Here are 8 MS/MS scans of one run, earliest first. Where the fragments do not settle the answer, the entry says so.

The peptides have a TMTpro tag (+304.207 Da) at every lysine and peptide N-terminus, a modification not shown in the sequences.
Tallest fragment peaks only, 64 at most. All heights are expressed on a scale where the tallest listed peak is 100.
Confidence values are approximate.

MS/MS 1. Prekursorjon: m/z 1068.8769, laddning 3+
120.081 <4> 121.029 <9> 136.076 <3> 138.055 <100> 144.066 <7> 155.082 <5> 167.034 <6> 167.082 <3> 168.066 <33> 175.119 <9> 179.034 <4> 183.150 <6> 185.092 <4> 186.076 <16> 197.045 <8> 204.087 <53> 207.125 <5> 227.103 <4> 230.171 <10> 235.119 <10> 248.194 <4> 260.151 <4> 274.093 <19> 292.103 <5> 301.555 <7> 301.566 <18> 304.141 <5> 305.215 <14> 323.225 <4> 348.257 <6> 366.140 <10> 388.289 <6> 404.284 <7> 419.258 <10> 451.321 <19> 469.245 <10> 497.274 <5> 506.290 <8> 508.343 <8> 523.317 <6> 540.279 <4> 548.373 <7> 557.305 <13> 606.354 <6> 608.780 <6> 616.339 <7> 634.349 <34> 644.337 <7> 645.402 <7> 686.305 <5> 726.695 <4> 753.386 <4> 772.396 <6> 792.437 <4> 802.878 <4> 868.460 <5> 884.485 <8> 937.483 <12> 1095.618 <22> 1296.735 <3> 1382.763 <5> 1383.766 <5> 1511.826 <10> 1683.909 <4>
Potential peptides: {"NSQPHS(+79.97)PTSSLTAGASSLPLLQSPPSTR picked at isotope +2": "90%"}
Peaks accounted for:
* 175.119 = y1
* 305.215 = tag ion
* 419.258 = b1
* 469.245 = b6-H3PO4(2+)
* 506.290 = b2
* 540.279 = y5-NH3
* 557.305 = y5
* 606.354 = a3
* 616.339 = b3-H2O
* 634.349 = b3
* 644.337 = y6
* 772.396 = y7
* 868.460 = b5
* 937.483 = b6-H3PO4
* 1095.618 = y10
* 1382.763 = y13
* 1383.766 = y13+i

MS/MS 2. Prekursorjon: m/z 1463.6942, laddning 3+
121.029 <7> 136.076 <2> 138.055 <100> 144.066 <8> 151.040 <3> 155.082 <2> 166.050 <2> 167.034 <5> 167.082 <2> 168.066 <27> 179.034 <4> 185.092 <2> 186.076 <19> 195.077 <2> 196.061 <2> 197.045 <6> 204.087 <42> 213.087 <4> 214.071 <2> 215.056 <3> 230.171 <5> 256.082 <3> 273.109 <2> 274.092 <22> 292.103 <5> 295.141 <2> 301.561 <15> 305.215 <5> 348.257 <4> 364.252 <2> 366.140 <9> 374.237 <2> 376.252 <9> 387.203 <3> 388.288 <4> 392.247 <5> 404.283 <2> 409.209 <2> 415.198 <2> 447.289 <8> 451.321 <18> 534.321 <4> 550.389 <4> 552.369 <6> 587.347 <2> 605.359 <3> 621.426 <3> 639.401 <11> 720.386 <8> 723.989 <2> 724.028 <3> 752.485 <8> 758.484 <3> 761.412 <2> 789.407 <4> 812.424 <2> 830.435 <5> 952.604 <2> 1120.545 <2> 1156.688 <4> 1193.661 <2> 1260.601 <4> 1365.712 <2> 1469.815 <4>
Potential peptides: {"SPSANS(+79.97)PQSSAVS(+79.97)PTPDITSEPPGYIYSSNFHAVK picked at isotope +1": "25%", "SPSANS(+79.97)PQSSAVSPT(+79.97)PDITSEPPGYIYSSNFHAVK picked at isotope +1": "15%", "SPSANS(+79.97)PQSSAVSPTPDITS(+79.97)EPPGYIYSSNFHAVK picked at isotope +1": "10%", "SPSANS(+79.97)PQS(+79.97)SAVSPTPDITSEPPGYIYSSNFHAVK picked at isotope +1": "5%"}
Positional isomers that this scan does not fully resolve.
Peaks accounted for (best match):
* 136.076 = imm. Y
* 305.215 = tag ion
* 364.252 = a1
* 392.247 = b1
* 451.321 = y1
* 550.389 = y2
* 621.426 = y3
* 758.484 = y4
* 761.412 = b5
* 830.435 = b6-H3PO4
* 1193.661 = y8
* 1469.815 = y10

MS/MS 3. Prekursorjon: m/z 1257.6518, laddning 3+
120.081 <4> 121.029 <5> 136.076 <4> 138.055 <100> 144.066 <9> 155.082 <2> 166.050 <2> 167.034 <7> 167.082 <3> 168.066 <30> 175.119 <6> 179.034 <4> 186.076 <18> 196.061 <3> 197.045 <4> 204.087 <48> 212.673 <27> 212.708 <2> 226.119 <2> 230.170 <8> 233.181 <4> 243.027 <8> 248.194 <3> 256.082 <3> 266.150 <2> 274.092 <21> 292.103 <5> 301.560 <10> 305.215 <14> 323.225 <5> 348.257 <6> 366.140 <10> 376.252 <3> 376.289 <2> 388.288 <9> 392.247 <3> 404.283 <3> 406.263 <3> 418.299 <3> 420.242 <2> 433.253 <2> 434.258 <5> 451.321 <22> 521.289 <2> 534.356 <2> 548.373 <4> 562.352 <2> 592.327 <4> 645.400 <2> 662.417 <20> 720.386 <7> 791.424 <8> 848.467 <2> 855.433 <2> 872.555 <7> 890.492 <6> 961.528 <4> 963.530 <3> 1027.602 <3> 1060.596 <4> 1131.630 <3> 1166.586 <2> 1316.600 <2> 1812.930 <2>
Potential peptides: {"ESAQAVAVALS(+79.97)PKESSEDT(+79.97)EVPLPNK picked at isotope +2": "25%", "ESAQAVAVALS(+79.97)PKES(+79.97)SEDTEVPLPNK picked at isotope +2": "20%", "ESAQAVAVALS(+79.97)PKESS(+79.97)EDTEVPLPNK picked at isotope +2": "20%", "ESAQAVAVALSPKES(+79.97)SEDT(+79.97)EVPLPNK picked at isotope +2": "10%"}
Positional isomers that this scan does not fully resolve.
Peaks accounted for (best match):
* 305.215 = tag ion
* 406.263 = a1
* 434.258 = b1
* 451.321 = y1
* 521.289 = b2
* 592.327 = b3
* 662.417 = y3
* 720.386 = b4
* 791.424 = b5
* 872.555 = y5
* 890.492 = b6
* 961.528 = b7
* 1060.596 = b8
* 1131.630 = b9

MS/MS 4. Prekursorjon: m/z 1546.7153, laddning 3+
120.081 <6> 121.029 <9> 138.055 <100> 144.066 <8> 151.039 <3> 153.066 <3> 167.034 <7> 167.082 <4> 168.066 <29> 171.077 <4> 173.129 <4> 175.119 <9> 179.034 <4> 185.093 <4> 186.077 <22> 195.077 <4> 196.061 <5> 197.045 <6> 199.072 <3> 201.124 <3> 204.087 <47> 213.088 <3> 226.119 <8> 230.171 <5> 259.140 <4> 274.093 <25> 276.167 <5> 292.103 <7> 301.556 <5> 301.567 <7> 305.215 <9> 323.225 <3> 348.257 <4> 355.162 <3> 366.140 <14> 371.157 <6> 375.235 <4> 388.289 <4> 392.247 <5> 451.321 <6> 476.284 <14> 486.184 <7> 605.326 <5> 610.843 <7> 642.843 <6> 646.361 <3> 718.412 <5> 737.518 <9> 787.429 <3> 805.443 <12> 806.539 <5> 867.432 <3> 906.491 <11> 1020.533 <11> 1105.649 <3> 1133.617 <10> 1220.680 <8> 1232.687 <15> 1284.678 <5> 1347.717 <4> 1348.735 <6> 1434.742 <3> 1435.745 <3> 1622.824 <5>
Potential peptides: {"KS(+79.97)M(+15.99)SEDAGPQESNPSADDFTSESTSDVLNTSLETVTR picked at isotope +1": "65%", "KSM(+15.99)S(+79.97)EDAGPQESNPSADDFTSESTSDVLNTSLETVTR picked at isotope +1": "20%"}
Positional isomers that this scan does not fully resolve.
Peaks accounted for (best match):
* 120.081 = imm. F
* 175.119 = y1
* 226.119 = int AGP
* 259.140 = y2-NH3
* 276.167 = y2
* 305.215 = tag ion
* 355.162 = int PQE
* 371.157 = int PSAD
* 375.235 = y3
* 476.284 = y4
* 486.184 = int PSADD
* 605.326 = y5
* 642.843 = b6-H3PO4(2+)
* 718.412 = y6
* 737.518 = b1
* 787.429 = y7-H2O
* 805.443 = y7
* 806.539 = b2-H3PO4
* 867.432 = y16-H2O(2+)
* 906.491 = y8
* 1020.533 = y9
* 1133.617 = y10
* 1232.687 = y11
* 1284.678 = b6-H3PO4
* 1347.717 = y12
* 1434.742 = y13
* 1435.745 = y13+i
* 1622.824 = y15

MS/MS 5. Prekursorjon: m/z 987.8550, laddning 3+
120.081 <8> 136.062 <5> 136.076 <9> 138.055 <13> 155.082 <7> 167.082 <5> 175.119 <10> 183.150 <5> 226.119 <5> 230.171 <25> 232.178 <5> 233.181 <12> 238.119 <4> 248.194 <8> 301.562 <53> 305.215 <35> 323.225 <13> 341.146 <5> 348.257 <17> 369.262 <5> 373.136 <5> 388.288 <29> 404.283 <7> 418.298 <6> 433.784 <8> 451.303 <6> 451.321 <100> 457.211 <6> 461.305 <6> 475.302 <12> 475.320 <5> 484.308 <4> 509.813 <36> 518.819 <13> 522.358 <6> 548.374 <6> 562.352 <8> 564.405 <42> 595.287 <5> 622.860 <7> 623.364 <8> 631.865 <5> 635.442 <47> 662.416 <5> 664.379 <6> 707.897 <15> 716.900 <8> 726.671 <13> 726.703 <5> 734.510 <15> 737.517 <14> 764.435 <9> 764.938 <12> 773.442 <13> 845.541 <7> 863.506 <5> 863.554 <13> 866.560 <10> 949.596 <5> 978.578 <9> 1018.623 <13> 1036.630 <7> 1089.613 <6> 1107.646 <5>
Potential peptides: {"KETS(+79.97)PETS(+79.97)LIQDEVALK picked at isotope +1": "40%", "KETS(+79.97)PET(+79.97)SLIQDEVALK picked at isotope +1": "30%", "KET(+79.97)SPETS(+79.97)LIQDEVALK picked at isotope +1": "15%", "KET(+79.97)SPET(+79.97)SLIQDEVALK picked at isotope +1": "15%"}
Positional isomers that this scan does not fully resolve.
Peaks accounted for (best match):
* 305.215 = tag ion
* 369.262 = b1(2+)
* 373.136 = int QDE
* 433.784 = b2(2+)
* 451.321 = y1
* 475.302 = b3-H2O(2+)
* 484.308 = b3(2+)
* 518.819 = b4-H3PO4(2+)
* 564.405 = y2
* 631.865 = b6-H3PO4(2+)
* 635.442 = y3
* 734.510 = y4
* 737.517 = b1
* 845.541 = y5-H2O
* 863.554 = y5
* 866.560 = b2
* 949.596 = b3-H2O
* 978.578 = y6
* 1036.630 = b4-H3PO4
* 1089.613 = y7-NH3

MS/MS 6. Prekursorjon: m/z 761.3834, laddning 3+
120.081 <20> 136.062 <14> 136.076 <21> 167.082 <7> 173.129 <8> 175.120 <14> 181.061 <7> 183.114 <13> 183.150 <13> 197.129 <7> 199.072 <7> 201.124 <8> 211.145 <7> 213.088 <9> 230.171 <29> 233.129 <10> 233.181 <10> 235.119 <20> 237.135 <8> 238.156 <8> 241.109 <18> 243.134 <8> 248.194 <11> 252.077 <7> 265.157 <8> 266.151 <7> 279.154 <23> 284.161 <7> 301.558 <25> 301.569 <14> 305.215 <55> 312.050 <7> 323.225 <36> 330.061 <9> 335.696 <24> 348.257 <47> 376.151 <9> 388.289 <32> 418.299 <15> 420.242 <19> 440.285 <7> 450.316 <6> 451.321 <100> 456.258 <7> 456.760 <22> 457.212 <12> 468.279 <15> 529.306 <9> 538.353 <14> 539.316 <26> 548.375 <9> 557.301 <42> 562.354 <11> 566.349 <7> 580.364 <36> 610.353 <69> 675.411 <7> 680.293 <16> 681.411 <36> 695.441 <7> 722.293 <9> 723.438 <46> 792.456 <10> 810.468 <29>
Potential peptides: {"YAALSLS(+79.97)ET(+79.97)SLTEK picked at isotope +1": "35%", "YAALSLS(+79.97)ETS(+79.97)LTEK picked at isotope +1": "30%", "YAALSLSET(+79.97)S(+79.97)LTEK picked at isotope +1": "25%"}
Positional isomers that this scan does not fully resolve.
Peaks accounted for (best match):
* 136.076 = imm. Y
* 305.215 = tag ion
* 440.285 = a1
* 451.321 = y1
* 468.279 = b1
* 539.316 = b2
* 562.354 = y2-H2O
* 580.364 = y2
* 610.353 = b3
* 681.411 = y3
* 695.441 = a4
* 723.438 = b4
* 792.456 = b5-H2O
* 810.468 = b5

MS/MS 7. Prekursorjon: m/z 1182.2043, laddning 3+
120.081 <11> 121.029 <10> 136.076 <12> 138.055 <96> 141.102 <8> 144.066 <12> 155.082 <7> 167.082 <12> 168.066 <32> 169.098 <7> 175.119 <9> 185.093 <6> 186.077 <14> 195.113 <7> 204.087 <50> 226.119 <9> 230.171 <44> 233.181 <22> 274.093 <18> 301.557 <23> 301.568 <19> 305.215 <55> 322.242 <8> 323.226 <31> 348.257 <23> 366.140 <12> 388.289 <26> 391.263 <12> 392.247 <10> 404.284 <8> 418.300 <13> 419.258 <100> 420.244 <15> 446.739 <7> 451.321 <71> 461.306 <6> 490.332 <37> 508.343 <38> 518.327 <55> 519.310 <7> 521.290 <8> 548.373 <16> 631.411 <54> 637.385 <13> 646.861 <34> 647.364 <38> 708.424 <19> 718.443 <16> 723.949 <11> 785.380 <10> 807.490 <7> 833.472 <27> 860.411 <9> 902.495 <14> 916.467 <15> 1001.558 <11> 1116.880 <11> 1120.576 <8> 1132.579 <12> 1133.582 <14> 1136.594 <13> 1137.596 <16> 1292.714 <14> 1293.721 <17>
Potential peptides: {"NVLSDS(+79.97)VES(+79.97)SDDEFFDAREEVAEGK picked at isotope +2": "50%", "NVLSDS(+79.97)VESS(+79.97)DDEFFDAREEVAEGK picked at isotope +2": "40%", "NVLSDSVES(+79.97)S(+79.97)DDEFFDAREEVAEGK picked at isotope +2": "5%"}
Positional isomers that this scan does not fully resolve.
Peaks accounted for (best match):
* 120.081 = imm. F
* 305.215 = tag ion
* 391.263 = a1
* 419.258 = b1
* 451.321 = y1
* 490.332 = a2
* 508.343 = y2
* 518.327 = b2
* 631.411 = b3
* 637.385 = y3
* 646.861 = y9(2+)
* 647.364 = y9(2+)+i
* 708.424 = y4
* 718.443 = b4
* 807.490 = y5
* 833.472 = b5
* 902.495 = b6-H3PO4
* 1001.558 = b7-H3PO4
* 1292.714 = y9
* 1293.721 = y9+i

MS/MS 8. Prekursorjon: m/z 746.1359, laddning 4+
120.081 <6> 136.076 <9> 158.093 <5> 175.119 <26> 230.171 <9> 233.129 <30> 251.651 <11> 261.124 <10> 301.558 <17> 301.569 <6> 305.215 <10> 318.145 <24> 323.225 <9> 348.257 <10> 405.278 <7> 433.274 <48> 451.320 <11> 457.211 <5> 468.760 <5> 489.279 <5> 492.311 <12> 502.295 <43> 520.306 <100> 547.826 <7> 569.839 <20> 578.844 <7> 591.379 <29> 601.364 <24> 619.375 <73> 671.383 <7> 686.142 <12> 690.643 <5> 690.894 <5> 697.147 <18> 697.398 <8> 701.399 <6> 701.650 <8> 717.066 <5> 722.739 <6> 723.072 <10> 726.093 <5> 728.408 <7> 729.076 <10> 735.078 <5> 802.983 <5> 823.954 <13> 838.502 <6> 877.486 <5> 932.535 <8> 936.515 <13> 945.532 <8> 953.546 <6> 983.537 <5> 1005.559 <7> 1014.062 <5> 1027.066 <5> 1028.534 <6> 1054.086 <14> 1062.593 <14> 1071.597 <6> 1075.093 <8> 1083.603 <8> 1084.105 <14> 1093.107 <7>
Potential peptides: {"QSVPYGMAAVIRS(+79.97)PLRTS(+79.97)INSLR picked at isotope +1": "65%", "QSVPYGMAAVIRS(+79.97)PLRT(+79.97)SINSLR picked at isotope +1": "20%"}
Positional isomers that this scan does not fully resolve.
Peaks accounted for (best match):
* 136.076 = imm. Y
* 158.093 = y1-NH3
* 175.119 = y1
* 233.129 = int PY-CO
* 261.124 = int PY
* 305.215 = tag ion
* 318.145 = int PYG
* 405.278 = a1
* 433.274 = b1
* 489.279 = y4
* 492.311 = a2
* 502.295 = b2-H2O
* 520.306 = b2
* 569.839 = y10-H3PO4(2+)
* 591.379 = a3
* 601.364 = b3-H2O
* 619.375 = b3
* 671.383 = y6-H3PO4
* 823.954 = b13-H3PO4(2+)
* 936.515 = b6

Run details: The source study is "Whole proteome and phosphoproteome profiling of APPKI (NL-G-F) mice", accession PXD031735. Organism of origin: Mus musculus. Recorded for this sample: material: brain. Digestion enzyme: trypsin. Fragmentation by HCD; spectra measured on Q Exactive HF.